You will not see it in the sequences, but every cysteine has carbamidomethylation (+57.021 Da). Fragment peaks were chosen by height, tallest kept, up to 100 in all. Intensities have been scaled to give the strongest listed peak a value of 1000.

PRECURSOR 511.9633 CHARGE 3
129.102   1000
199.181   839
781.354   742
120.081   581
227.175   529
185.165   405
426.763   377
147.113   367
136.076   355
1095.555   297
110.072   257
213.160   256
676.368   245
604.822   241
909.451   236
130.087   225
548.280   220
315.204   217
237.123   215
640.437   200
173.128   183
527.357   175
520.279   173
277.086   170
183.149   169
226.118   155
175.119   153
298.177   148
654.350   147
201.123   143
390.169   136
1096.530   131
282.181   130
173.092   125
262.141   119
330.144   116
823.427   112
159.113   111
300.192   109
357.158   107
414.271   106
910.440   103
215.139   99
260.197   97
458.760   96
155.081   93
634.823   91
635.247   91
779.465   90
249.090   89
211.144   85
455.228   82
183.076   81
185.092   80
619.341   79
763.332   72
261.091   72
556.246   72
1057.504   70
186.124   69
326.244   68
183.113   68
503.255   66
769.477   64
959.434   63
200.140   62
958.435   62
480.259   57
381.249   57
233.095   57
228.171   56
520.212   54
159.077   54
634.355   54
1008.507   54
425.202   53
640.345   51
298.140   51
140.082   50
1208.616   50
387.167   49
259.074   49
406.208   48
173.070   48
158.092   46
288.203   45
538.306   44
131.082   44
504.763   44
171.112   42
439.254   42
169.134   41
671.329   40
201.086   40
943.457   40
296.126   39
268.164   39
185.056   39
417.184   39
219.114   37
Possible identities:
1. IIVLSVKPQMYDK: 99%
Precursor mass error: +2.9 ppm; Share of listed intensity explained: 44%; Bonds covered: 10 of 12; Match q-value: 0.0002; Protein: Pyrroline-5-carboxylate reductase (proC, B0M9S6); Location: 64-76; Organism: Anaerostipes caccae; Observed mass: 1532.868 Da; Residues the ladder does not order: P8-Q9
Explained peaks: [(129.102, "y1-H2O"), (130.087, "y1-NH3"), (136.076, "Y immonium"), (147.113, "y1"), (199.181, "a2"), (227.175, "b2"), (262.141, "y2"), (282.181, "internal-VLS-H2O"), (300.192, "internal-VLS"), (315.204, "internal-SVK"), (326.244, "b3"), (357.158, "internal-PQM"), (425.202, "y3"), (455.228, "y7(2+)"), (504.763, "y8(2+)"), (548.280, "y9(2+)"), (556.246, "y4"), (604.822, "y10(2+)"), (635.247, "internal-PQMYD"), (654.350, "y11(2+)"), (781.354, "y6"), (909.451, "y7"), (1008.507, "y8"), (1095.555, "y9")]

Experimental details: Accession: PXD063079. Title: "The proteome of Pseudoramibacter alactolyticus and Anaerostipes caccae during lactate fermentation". The study covers Anaerostipes caccae and Pseudoramibacter alactolyticus. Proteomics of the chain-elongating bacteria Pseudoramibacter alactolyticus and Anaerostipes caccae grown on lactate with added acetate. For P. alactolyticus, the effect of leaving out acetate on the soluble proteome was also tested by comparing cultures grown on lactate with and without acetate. Sample details: material: cells; time: mid-exponential phase. Digestion was done with trypsin. The mass spectrometer used was Q Exactive, with HCD as the fragmentation method.